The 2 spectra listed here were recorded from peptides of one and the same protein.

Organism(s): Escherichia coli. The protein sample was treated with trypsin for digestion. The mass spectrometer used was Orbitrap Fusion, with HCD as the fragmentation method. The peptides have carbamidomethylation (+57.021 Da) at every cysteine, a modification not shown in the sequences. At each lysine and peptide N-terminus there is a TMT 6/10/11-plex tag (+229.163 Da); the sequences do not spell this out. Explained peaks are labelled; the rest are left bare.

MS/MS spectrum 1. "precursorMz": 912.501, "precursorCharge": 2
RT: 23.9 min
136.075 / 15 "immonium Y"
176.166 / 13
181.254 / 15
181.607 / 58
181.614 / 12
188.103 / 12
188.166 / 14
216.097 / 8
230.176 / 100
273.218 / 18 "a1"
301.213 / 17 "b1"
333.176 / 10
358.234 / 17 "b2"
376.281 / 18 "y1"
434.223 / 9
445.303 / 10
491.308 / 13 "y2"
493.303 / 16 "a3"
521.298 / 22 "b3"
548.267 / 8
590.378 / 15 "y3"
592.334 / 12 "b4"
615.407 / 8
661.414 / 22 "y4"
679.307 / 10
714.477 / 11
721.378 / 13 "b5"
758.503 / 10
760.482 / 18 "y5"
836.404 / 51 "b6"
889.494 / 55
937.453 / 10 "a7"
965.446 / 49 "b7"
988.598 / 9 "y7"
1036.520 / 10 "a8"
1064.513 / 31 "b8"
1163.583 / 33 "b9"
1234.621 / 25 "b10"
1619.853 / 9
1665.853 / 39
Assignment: AGYAEDEVVAVS(fo)K (fairly high)

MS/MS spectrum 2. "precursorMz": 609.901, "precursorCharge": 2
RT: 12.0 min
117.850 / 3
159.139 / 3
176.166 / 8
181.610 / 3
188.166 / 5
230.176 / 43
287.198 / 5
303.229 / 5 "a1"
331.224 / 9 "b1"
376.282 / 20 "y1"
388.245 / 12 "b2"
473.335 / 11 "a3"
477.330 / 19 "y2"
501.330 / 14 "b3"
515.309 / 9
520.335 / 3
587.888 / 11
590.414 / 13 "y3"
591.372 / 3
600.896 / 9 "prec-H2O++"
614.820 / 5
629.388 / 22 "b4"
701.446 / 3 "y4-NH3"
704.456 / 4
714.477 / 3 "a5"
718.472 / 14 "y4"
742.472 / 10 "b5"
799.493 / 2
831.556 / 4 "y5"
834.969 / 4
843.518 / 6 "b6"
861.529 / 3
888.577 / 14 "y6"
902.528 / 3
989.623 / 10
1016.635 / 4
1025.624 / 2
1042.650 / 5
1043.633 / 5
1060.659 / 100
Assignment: TGIQITK (high)

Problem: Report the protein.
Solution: Autonomous glycyl radical cofactor (grcA, P68067).

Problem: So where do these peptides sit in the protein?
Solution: TGIQITK (3-9), AGYAEDEVVAVSK (36-48).

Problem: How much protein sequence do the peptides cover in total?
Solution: 20/127 residues (16%).